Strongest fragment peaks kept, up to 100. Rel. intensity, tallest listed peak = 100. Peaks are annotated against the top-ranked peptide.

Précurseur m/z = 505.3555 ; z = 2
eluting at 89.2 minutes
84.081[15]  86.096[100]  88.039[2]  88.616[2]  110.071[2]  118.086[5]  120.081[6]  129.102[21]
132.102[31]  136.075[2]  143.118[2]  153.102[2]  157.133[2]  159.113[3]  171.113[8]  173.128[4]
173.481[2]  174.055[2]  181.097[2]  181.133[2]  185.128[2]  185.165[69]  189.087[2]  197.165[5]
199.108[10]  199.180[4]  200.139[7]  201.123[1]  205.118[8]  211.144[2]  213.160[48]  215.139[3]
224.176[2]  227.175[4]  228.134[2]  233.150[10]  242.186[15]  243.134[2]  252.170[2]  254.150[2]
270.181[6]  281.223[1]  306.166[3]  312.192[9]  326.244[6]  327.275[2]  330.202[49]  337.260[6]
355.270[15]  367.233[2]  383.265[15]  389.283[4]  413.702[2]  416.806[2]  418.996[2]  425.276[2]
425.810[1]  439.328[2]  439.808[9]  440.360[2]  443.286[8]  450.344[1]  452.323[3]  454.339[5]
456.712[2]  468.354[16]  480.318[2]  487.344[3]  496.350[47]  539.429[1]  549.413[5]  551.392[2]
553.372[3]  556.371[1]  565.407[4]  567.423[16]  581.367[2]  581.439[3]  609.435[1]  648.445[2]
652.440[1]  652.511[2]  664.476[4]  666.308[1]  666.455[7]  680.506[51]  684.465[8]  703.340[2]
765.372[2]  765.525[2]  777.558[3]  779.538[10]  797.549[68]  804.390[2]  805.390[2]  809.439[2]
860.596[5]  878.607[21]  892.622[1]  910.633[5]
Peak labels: imm K-NH3 84.081, imm L/I 86.096, y1 132.102, internal PT-CO 171.113, internal PT-H2O 181.097, a2 185.165, internal PT 199.108, internal IL-CO 199.180, internal LP 211.144, b2 213.160, y2-H2O 215.139, internal IL 227.175, y2 233.150, internal LK 242.186, y3-H2O 312.192, b3 326.244, y3 330.202, internal ILK 355.270, b7++ 389.283, y4-H2O 425.276, b8++ 439.808, y4 443.286, internal KILP 452.323, b4 454.339, internal ILKI 468.354, p-H2O++ 496.350, a5 539.429, b5-H2O 549.413, y5 556.371, b5 567.423, a6 652.511, y6-H2O 666.455, b6 680.506, y6 684.465, b7 777.558, y7-H2O 779.538, y7 797.549, b8-H2O 860.596, b8 878.607, y8-H2O 892.622, y8 910.633
Candidates, best first: {"VILKILPTL": 0.99}
PTMs: none; Molecular formula: C50H92N10O11; Calculated monoisotopic mass: 1008.6947 Da; Precursor mass error: +1.7 ppm; Explained intensity: 79%; Protein: Interleukin enhancer-binding factor 2 (ILF2, Q12905); Location: 124-132; Taxon: Homo sapiens; Neutral mass: 1008.696 Da

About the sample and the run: Biological source: Homo sapiens. Sample details: run type: fraction series; strain: SK-N-MC expressing HLA-A*02:01; material: cells; health: Ewing sarcoma; treatment: interferon gamma; dose: 100 IU/mL; time: 24 h; extract: HLA class I peptides (bb7.2 immunoprecipitation); fraction: 7. The experiment did not involve protease digestion of the sample. Fragment spectra were generated by HCD and measured on Orbitrap Fusion.